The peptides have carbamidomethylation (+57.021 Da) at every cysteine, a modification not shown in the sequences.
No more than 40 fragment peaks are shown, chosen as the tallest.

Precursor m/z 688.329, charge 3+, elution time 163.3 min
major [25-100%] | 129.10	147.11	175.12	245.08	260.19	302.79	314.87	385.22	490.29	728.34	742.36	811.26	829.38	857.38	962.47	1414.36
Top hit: DIRDPMELMDEVETELK
Conf.: 90%
Modifications: none | Intensity explained: 64% | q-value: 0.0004 | From protein: Peptide chain release factor 3 (prfC, B4EWB0) | Residues: 147-163 | Order not shown by the fragments: D1-R3, D4-M6, L8-M9, D10-E13, T14-E15
Identified fragments:
ion	m/z
y1-H2O	129.10
y1	147.11
internal DE	245.08
y2	260.19
b3	385.22
y4	490.29
b6	728.34
b7	857.38
y8	962.47

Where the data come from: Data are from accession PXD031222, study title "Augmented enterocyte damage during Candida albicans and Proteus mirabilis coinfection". The study covers Candida albicans and Proteus mirabilis HI4320. Recorded for this sample: strain: HI4320; medium: KBM cell culture medium; treatment: none (unconditioned medium); time: 5 h. Cleavage enzyme: trypsin. The mass spectrometer used for acquisition was Q Exactive HF.